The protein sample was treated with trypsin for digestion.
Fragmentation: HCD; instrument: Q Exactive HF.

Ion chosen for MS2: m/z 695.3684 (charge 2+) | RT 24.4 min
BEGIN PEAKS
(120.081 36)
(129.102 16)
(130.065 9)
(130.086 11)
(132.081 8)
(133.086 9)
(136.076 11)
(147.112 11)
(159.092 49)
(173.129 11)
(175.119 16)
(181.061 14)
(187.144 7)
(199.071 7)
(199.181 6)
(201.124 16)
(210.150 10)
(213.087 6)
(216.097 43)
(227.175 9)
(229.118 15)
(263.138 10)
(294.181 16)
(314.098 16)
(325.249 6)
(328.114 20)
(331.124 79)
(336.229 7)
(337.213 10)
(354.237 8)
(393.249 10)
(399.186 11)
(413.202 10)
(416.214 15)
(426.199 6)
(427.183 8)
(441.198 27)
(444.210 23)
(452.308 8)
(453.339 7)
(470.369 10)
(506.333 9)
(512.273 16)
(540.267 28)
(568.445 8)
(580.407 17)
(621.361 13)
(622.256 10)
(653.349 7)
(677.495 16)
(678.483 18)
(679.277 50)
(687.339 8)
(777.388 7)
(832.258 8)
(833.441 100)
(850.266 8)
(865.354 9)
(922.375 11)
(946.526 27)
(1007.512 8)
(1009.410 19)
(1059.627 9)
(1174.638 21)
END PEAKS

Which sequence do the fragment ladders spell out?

The precursor appears at m/z 695.3684 with charge 2+; its neutral mass is 1388.722 Da.

y series, C-terminal end first, starting from the mass of water plus a proton (19.018):
y1 147.112: +128.094 = K
y2 294.181: +147.069 = F
y3 393.249: +99.068 = V
y4 506.333: +113.084 = L/I
y5 621.361: +115.028 = D
y7 833.441: +212.080 = tentatively D + P, order unknown
y8 946.526: +113.085 = L/I
y10 1174.638: +228.112 = tentatively D + L/I, or E + V, or M + P, order unknown
Beyond the last y ion, up to the whole peptide (MH+): 215.09 = tentatively N + T, or Q + S, order unknown

b series | from N-terminus | start H+ (1.007):
b2 216.097: +215.090 = tentatively N + T, or Q + S, order unknown
b3 331.124: +115.027 = D
b4 444.210: +113.086 = L/I

Sequence with mass gaps: (215.090 Da)DLL(212.080 Da)DLVFK. I and L are not distinguished.

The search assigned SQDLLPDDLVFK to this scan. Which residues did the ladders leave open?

SQ accounts for the 215.090 gap (calc. 215.091).
PD accounts for the 212.080 gap (calc. 212.080).
Calculated mass 1388.719 Da; observed 1388.722 Da.

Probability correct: 99%
Fragment matches: y7 (833.441), b3 (331.124), b2 (216.097), imm(F) (120.081), b5-NH3 (540.267), internal LPDD (441.198), y8 (946.526), b4 (444.210), y10 (1174.638), internal PDD (328.114), y2 (294.181), b3-NH3 (314.098), internal DL-CO (201.124), y1-H2O (129.102), a4 (416.214), internal DL (229.118), y5 (621.361), y1 (147.112), y1-NH3 (130.086), y3 (393.249), internal LL (227.175), y4 (506.333), internal PDDLVF (687.339), b4-NH3 (427.183), b2-NH3 (199.071), b4-H2O (426.199), internal PD (213.087), internal LL-CO (199.181)